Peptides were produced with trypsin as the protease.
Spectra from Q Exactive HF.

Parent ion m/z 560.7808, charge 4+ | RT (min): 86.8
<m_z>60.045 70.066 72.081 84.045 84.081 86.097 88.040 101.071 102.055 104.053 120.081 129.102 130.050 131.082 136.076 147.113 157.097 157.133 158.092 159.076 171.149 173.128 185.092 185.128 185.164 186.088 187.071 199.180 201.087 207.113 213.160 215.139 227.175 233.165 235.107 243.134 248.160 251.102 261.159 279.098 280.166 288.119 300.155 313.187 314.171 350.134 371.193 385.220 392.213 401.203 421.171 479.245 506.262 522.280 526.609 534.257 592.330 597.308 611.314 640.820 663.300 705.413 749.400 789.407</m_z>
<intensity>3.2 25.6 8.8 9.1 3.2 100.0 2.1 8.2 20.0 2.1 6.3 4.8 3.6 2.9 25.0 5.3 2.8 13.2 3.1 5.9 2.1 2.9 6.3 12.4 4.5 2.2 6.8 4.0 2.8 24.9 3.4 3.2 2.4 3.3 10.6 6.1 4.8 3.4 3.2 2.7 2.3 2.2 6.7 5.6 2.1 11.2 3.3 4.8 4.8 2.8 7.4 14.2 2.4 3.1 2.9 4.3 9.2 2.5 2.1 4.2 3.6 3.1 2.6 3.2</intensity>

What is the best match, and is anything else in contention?
AYDALEPSISAEIMNLHHTK [99%]

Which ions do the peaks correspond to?
imm. S: 60.05
imm. P: 70.07
imm. E-H2O: 84.05
imm. K-NH3: 84.08
imm. L/I: 86.10
imm. D: 88.04
imm. E: 102.06
imm. M: 104.05
y(1)-H2O: 129.10
int. SA-CO: 131.08
imm. Y: 136.08
y(1): 147.11
int. PS-CO: 157.10
int. AL-CO: 157.13
int. SA: 159.08
int. PS: 185.09
int. AL: 185.13
int. DA: 187.07
int. AE: 201.09
a(2): 207.11
int. LE-CO: 215.14
b(2): 235.11
int. LE: 243.13
y(2): 248.16
int. YD-CO: 251.10
int. YD: 279.10
int. SAE: 288.12
int. DAL: 300.16
int. ALE: 314.17
b(3): 350.13
y(3): 385.22
int. ISAE: 401.20
b(4): 421.17
a(5): 506.26
y(4): 522.28
y(14)+++: 526.61
b(5): 534.26
y(10)++: 597.31
y(11)++: 640.82
b(6): 663.30
y(6): 749.40
y(14)++: 789.41

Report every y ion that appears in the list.
y1, y2, y3, y4, y6, y10, y11 and y14.

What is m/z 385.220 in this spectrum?
m/z 385.220 is labelled y(3), which refers to the last 3 residues (HTK), charge 1+.